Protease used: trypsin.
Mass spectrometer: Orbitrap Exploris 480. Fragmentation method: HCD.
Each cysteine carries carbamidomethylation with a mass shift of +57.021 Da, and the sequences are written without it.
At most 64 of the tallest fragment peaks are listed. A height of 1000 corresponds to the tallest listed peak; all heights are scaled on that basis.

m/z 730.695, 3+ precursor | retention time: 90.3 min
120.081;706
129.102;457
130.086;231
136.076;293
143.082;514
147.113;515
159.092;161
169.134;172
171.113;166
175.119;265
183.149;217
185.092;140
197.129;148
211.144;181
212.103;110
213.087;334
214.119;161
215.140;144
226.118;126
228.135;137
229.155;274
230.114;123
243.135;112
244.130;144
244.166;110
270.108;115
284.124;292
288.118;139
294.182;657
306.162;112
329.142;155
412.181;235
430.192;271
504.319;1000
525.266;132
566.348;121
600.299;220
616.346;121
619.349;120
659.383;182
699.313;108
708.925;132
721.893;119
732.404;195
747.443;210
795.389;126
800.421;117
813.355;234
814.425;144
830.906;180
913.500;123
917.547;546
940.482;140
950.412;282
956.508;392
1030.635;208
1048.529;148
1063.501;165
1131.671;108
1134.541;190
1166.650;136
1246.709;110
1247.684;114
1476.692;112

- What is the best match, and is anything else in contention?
  VPDAFAINDLALHNYTEMR
Estimated probability: 99%

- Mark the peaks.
  immonium F 120.081
immonium Y 136.076
a2 169.134
y1 175.119
b2 197.129
internal-PDA 284.124
y2 306.162
y5 699.313
y13²⁺ 795.389
y6 813.355
y14²⁺ 830.906
y7 950.412
y8 1063.501
y9 1134.541
y12 1476.692

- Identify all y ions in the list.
  y1, y2, y5, y6, y7, y8, y9, y12, y13 and y14.

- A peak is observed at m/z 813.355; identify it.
  Peak at m/z 813.355, assigned y6: the last 6 residues (NYTEMR), charge 1+.

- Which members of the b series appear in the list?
  b2.